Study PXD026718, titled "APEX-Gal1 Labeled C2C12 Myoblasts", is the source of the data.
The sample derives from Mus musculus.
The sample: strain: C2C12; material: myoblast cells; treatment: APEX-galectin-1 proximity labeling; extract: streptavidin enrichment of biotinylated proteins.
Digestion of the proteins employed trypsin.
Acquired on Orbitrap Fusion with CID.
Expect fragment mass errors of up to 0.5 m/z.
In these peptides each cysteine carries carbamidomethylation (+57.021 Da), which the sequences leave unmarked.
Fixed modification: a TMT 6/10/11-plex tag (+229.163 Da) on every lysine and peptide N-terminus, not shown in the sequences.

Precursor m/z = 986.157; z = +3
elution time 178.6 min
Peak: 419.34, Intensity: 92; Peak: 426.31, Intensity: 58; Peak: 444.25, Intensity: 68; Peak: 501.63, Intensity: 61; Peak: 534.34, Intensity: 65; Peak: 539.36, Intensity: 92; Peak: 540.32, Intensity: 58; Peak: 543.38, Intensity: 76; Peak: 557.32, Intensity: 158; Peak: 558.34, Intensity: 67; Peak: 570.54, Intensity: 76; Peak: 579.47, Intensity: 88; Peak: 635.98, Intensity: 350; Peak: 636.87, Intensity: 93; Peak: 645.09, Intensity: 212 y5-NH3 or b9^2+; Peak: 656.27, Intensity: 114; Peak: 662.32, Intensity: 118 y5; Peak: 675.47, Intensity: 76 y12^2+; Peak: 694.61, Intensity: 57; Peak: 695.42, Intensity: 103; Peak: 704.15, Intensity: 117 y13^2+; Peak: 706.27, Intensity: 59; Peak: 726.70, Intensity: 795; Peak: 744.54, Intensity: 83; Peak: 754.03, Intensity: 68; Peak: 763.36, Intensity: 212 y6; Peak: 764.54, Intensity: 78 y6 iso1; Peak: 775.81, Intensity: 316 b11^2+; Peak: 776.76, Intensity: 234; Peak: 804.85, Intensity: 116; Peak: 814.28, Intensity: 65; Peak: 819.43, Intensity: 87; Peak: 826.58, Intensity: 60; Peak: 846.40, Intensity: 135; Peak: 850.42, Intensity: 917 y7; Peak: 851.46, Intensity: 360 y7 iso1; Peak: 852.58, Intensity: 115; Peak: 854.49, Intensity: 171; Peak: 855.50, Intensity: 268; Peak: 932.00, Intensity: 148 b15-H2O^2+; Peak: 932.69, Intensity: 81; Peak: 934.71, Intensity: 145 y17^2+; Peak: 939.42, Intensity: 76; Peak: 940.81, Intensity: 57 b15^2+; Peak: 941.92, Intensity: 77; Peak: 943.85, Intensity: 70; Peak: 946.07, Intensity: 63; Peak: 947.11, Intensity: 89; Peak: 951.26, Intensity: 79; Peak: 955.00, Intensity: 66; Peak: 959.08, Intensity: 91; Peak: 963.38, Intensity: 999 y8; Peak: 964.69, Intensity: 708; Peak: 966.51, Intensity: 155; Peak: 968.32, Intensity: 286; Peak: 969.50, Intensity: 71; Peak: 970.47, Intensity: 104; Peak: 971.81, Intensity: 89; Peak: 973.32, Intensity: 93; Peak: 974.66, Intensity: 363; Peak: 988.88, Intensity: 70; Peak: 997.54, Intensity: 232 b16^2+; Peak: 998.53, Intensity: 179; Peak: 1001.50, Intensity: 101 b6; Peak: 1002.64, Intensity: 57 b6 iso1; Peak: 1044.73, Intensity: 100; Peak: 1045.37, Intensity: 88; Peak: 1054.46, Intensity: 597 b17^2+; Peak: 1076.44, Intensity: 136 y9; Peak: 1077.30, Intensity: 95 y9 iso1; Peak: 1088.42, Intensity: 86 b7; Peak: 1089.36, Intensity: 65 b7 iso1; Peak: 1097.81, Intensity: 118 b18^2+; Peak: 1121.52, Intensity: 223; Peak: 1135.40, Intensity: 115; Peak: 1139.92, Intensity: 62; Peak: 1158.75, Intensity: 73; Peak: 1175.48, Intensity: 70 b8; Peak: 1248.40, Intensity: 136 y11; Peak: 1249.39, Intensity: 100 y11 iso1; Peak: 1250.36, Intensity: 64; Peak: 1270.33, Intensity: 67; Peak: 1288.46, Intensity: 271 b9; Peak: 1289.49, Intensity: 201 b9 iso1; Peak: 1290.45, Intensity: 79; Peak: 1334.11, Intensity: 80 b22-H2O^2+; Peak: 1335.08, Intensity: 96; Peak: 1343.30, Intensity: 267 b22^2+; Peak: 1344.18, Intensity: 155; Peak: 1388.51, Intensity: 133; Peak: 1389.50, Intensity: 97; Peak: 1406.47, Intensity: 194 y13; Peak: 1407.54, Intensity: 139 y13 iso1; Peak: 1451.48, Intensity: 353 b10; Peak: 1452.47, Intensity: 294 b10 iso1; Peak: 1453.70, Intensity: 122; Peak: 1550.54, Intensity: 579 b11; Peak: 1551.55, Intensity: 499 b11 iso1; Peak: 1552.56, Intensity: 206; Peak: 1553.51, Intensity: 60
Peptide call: FYDAQFSSLYVGTN[Deamidated]GIISTQDFPR
Estimated probability: 85%
Elemental formula: C133[13C]4H199N30[15N]O42
Monoisotopic mass: 2955.4493 Da
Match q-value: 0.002
Neutral mass: 2955.449 Da